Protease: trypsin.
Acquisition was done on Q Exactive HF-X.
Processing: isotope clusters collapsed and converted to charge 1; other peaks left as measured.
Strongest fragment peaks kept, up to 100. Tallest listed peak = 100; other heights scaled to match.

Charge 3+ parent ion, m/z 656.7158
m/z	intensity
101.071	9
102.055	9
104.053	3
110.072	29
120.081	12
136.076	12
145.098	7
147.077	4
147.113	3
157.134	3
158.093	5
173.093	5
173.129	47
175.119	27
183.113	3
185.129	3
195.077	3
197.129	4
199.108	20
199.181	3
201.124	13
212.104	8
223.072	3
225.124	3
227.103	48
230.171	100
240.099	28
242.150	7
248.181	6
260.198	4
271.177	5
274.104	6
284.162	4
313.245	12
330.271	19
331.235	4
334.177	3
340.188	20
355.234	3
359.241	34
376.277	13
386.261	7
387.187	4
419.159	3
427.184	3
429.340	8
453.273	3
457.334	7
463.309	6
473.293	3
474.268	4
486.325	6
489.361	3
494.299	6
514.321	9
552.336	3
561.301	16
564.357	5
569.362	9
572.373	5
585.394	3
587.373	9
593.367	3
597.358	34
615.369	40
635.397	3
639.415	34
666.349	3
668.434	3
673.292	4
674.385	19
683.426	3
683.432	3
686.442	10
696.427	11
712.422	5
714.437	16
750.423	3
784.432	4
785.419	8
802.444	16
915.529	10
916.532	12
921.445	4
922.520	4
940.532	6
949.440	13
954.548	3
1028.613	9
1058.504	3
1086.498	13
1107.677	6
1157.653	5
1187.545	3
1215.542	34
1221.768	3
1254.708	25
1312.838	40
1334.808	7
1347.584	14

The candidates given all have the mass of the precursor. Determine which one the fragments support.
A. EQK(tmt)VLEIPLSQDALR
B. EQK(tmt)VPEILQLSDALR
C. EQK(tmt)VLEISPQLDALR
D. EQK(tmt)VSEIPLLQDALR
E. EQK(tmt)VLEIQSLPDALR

B fits best. Match counts for b and y ions: 7 for A, 13 for B, 6 for C, 6 for D and 6 for E.

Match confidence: 0.99
Matched peaks: 175.119 y1 | 359.241 y3 | 474.268 y4 | 561.301 y5 | 674.385 y6 | 802.444 y7 | 915.529 y8 | 1028.613 y9 | 1157.653 y10 | 1254.708 y11 | 615.369 b3 | 714.437 b4 | 940.532 b6 | 158.093 y1-NH3 | 271.177 y2-NH3 | 784.432 y7-H2O | 785.419 y7-NH3 | 240.099 b2-H2O | 597.358 b3-H2O | 696.427 b4-H2O | 922.520 b6-H2O | 102.055 a1 | 587.373 a3 | 686.442 a4 | 274.104 internal SDA | 340.188 internal PEI | 355.234 internal ILQ | 387.187 internal LSDA | 453.273 internal PEIL | 585.394 internal QK(tmt)V | 683.432 internal K(tmt)VPE | 101.071 imm(Q) | 230.171 intact tag